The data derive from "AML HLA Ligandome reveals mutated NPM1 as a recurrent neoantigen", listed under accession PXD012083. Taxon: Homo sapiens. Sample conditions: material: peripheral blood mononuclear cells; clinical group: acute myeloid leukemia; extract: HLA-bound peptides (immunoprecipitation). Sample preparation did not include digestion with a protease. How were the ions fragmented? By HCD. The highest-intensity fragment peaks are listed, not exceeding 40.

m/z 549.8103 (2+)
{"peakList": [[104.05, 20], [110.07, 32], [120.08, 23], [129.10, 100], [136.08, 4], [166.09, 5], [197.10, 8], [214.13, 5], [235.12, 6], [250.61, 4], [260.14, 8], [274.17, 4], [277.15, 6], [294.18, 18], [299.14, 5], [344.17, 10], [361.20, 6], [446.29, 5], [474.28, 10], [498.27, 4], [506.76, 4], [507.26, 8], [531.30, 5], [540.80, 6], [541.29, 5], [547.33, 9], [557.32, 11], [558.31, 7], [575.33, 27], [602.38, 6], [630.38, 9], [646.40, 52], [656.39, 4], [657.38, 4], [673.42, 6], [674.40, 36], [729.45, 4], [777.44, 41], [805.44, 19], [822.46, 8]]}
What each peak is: 166.09 [y1+], 294.18 [y2+], 214.13 [b2+], 361.20 [b3+], 474.28 [b4+], 575.33 [b5+], 674.40 [b6+], 805.44 [b7+], 277.15 [y2-NH3+], 507.26 [y4-NH3+], 197.10 [b2-NH3+], 344.17 [b3-NH3+], 557.32 [b5-H2O+], 656.39 [b6-H2O+], 446.29 [a4+], 547.33 [a5+], 646.40 [a6+], 777.44 [a7+], 541.29 [prec-NH3++], 260.14 [internal MK], 104.05 [immonium M], 120.08 [immonium F]
Matches:
  GRFITVMKF: very strong
Matched intensity: 61%
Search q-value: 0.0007
Precursor neutral mass: 1097.606 Da
Stretches of unproven order: G1-R2